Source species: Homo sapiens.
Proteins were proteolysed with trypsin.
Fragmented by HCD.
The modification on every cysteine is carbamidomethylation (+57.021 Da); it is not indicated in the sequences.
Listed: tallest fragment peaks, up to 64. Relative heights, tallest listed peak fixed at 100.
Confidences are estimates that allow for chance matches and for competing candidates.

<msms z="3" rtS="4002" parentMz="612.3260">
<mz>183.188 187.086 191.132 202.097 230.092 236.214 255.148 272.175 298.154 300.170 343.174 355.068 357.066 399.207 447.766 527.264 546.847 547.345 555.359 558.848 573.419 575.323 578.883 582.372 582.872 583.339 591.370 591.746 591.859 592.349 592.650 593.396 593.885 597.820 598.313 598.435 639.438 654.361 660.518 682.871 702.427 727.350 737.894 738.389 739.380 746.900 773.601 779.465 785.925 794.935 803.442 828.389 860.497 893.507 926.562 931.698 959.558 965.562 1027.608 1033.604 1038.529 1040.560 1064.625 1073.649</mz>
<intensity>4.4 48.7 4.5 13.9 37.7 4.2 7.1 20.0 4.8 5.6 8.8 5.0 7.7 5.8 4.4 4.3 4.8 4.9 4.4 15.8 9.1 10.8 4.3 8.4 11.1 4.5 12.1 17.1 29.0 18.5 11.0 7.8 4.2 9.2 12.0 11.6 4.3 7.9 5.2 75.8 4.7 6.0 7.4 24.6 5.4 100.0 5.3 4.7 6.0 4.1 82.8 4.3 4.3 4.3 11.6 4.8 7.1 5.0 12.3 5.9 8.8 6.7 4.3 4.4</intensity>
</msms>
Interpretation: (+43.01)-WLQGLRPLTEAQSHR
How sure: near certain, 99%
Modified residues: carbamylation on the N-terminus | Chemical formula: C80H127N27O23 | Share of listed intensity explained: 50% | Protein match: Ral guanine nucleotide dissociation stimulator-like 2 (RGL2, O15211) | Protein positions: 491-505 | Protein's organism: Homo sapiens | Precursor neutral mass: 1833.956 Da
Fragment matches: 399.21 y3, 527.26 y4, 598.31 y5, 727.35 y6, 828.39 y7, 1038.53 y9, 597.82 y10 2+, 654.36 y11 2+, 682.87 y12 2+, 746.90 y13 2+, 803.44 y14 2+, 230.09 b1, 343.17 b2, 737.89 y13-H2O 2+, 738.39 y13-NH3 2+, 794.94 y14-NH3 2+, 202.10 a1